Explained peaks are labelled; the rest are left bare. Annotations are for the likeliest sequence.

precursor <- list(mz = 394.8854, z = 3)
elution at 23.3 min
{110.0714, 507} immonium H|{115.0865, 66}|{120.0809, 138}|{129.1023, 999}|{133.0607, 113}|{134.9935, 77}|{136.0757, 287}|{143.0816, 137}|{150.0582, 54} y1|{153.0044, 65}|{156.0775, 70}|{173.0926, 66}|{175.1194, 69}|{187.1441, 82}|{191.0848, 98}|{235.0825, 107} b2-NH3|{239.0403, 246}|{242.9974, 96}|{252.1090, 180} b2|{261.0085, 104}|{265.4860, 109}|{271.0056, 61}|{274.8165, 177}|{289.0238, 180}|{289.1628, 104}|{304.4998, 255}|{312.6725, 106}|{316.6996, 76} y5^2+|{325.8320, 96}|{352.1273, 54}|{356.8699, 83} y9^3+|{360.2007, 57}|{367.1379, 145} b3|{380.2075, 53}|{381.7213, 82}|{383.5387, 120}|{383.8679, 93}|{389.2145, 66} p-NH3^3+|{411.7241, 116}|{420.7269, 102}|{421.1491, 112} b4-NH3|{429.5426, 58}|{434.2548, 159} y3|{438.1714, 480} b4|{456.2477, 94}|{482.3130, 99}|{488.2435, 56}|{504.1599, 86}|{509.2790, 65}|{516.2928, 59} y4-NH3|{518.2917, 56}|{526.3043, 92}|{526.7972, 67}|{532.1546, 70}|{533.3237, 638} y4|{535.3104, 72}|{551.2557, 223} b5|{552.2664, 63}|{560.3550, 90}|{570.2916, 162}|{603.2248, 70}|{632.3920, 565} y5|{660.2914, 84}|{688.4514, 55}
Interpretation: NHDAIVVRKM, 99%
Molecular formula: C50H87N17O14S | Monoisotopic mass: 1181.6339 Da | Intensity explained: 37% | Backbone bonds with an ion: 8 of 9 | Order not fixed by the main ion series: R8-K9

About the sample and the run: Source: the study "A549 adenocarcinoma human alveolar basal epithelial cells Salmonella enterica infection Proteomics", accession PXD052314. The study's record names Escherichia coli and Homo sapiens. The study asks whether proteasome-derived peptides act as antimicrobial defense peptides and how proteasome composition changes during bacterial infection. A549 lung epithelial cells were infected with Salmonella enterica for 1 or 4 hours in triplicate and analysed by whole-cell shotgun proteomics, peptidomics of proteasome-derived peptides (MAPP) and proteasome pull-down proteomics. The spectra come from peptides that were not subjected to protease digestion. Acquisition: HCD on Orbitrap Exploris 480.